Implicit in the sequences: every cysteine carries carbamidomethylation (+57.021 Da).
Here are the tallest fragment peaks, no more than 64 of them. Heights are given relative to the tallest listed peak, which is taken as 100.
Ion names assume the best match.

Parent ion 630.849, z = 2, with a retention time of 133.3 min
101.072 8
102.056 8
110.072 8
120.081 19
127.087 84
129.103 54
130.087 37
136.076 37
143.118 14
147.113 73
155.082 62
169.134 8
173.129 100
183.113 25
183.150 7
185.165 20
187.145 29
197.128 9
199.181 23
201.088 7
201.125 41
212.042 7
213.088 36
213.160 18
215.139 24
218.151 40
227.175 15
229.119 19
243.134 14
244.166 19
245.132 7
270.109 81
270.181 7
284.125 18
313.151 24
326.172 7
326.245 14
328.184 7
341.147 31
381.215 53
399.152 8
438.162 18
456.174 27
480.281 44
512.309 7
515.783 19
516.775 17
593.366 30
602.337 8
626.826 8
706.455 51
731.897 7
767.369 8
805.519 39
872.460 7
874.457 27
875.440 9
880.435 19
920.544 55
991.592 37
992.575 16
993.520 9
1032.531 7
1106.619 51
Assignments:
y1 +K 147.113
y2 +A 218.151
y3 +Y 381.215
y4 +V 480.281
y5 +I 593.366
y6 +L 706.455
y7 +V 805.519
y8 +D 920.544
y9 +A 991.592
y10 +D 1106.619
y11++ +P 602.337
b2 +GP 155.082
b3 +D 270.109
b4 +A 341.147
b5 +D 456.174
y1-H2O 129.103
y1-NH3 130.087
y2-NH3 201.125
b5-H2O 438.162
a2 127.087
a4 313.151
internal VL-CO 185.165
internal LI-CO 199.181
internal PD 213.088
internal VL 213.160
internal LI 227.175
internal PDA 284.125
internal VLI 326.245
internal PDAD 399.152
imm Y 136.076
Top candidate: GPDADVLIVYAK
How sure: 0.99
Mods: none; Elemental formula: C58H93N13O18; Share of listed intensity explained: 69%; Backbone bonds with an ion: 11 of 11; From protein: Isovaleryl-CoA dehydrogenase, mitochondrial (IVD, P26440); Protein positions: 202-213; Organism: Homo sapiens; Order not fixed by the main ion series: none

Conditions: Source species: Homo sapiens. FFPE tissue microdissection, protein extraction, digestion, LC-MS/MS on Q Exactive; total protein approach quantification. Recorded for this sample: material: colorectal tissue, microdissected cells (FFPE); clinical group: adenoma. Method used for fragmentation: HCD.